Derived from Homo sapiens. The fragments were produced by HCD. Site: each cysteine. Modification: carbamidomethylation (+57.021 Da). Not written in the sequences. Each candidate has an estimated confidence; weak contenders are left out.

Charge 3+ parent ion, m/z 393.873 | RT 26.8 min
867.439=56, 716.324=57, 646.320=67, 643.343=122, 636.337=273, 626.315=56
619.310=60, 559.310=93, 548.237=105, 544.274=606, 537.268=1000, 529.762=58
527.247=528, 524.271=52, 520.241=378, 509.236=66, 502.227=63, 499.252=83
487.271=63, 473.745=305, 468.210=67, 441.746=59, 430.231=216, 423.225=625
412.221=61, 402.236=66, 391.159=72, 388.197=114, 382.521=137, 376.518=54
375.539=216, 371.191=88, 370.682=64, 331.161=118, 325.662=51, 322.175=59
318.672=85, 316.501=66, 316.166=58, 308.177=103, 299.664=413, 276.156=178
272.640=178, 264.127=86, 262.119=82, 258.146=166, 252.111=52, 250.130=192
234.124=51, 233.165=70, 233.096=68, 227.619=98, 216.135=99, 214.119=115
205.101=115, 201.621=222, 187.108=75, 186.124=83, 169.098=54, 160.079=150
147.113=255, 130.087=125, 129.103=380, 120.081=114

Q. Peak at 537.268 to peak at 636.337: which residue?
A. Measured gap 99.069 versus residue mass 99.068: a match to valine (V).

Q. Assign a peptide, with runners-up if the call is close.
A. SKDVNVNFEK 99%

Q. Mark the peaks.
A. 537.27 -> y4, 423.23 -> y3, 544.27 -> b5, 527.25 -> b5-NH3, 129.10 -> y1-H2O, 520.24 -> y4-NH3, 636.34 -> y5, 147.11 -> y1, 430.23 -> b4, 272.64 -> b5++, 276.16 -> y2, 258.15 -> y2-H2O, 130.09 -> y1-NH3, 643.34 -> b6, 331.16 -> b3, 214.12 -> int(VN), 120.08 -> F immonium, 388.20 -> p-NH3+++, 216.14 -> b2, 264.13 -> b5-NH3++, 318.67 -> y5++, 186.12 -> int(VN-CO), 262.12 -> int(NF), 391.16 -> int(NFE), 402.24 -> a4, 370.68 -> b7-NH3++, 412.22 -> b4-H2O, 619.31 -> y5-NH3, 322.18 -> b6++, 626.32 -> b6-NH3, 234.12 -> int(NF-CO)

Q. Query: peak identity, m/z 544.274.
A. The annotation at m/z 544.274 is b5, which stands for the first 5 residues (SKDVN), charge 1+.

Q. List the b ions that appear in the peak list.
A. b2, b3, b4, b5 and b6.

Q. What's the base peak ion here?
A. m/z 537.268 is assigned as y4, that is, the last 4 residues (NFEK), charge 1+.